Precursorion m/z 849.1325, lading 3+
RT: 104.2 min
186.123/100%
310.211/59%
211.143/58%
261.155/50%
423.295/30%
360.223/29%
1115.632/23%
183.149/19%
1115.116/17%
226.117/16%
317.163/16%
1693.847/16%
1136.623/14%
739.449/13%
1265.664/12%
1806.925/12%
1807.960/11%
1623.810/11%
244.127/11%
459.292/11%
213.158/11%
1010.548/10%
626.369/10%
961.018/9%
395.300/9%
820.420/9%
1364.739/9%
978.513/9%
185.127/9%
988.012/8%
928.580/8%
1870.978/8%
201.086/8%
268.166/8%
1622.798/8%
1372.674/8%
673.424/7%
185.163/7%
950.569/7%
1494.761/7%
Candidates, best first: {"MGKPLVIIAEEVEGEALATLVVNK, carrying a sodium ion in place of a proton (+21.982 Da) at an undetermined site": 0.90}
From protein: Chaperonin GroEL (groEL, A0A0K2G9S5); Protein positions: 242-265; Neutral mass: 2544.376 Da
Matched peaks:
186.123/100% unknown
310.211/59% PLV internal
211.143/58% unknown
261.155/50% y2+
423.295/30% PLVI internal
360.223/29% y3+
1115.632/23% unknown
183.149/19% unknown
1115.116/17% y21++
226.117/16% unknown
317.163/16% b3+
1693.847/16% y16+
1136.623/14% y11+
739.449/13% b7+
1265.664/12% y12+
1806.925/12% y17+
1807.960/11% unknown
1623.810/11% y15+ M+1
244.127/11% y2-NH3+
459.292/11% y4+
213.158/11% unknown
1010.548/10% unknown
626.369/10% b6+
961.018/9% unknown
395.300/9% unknown
820.420/9% unknown
1364.739/9% y13+
978.513/9% b19-H2O++
185.127/9% unknown
988.012/8% unknown
928.580/8% y9+
1870.978/8% unknown
201.086/8% unknown
268.166/8% unknown
1622.798/8% y15+
1372.674/8% unknown
673.424/7% y6+
185.163/7% unknown
950.569/7% unknown
1494.761/7% unknown

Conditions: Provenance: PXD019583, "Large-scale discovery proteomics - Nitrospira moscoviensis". Source organism: Nitrospira moscoviensis. Sample conditions: run type: fraction series; strain: M-1; genome: NZ_CP011801.1; material: cells; medium: NOB mineral salts medium with nitrite; setting: membrane bioreactor, steady state; extract: soluble protein fraction, high pH reversed-phase fractionated; fraction: high pH fraction 2. The enzyme used for digestion was trypsin. Mass spectrometer: Q Exactive.